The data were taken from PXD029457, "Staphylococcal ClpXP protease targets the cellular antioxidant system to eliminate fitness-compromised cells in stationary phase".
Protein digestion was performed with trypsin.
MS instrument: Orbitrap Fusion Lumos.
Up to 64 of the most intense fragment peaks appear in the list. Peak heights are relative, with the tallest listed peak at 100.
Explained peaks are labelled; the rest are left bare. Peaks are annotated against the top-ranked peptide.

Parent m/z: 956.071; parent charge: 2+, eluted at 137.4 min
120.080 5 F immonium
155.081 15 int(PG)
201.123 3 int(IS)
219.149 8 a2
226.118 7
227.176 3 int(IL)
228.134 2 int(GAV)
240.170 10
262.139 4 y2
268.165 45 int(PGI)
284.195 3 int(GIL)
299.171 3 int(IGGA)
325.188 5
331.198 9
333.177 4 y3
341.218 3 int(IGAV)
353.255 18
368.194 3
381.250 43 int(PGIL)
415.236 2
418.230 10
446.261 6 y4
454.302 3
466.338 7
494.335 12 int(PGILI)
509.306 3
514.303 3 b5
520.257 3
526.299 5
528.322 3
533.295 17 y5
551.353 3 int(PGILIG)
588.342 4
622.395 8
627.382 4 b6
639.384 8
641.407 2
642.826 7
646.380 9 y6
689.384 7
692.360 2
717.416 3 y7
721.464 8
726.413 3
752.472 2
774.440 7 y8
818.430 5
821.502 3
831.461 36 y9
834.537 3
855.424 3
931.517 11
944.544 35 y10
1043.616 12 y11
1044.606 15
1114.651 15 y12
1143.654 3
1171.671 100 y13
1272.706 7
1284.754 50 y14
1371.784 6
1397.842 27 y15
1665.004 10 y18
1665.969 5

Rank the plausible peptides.
1. FVPGILIGAVIGGAISLADK	secure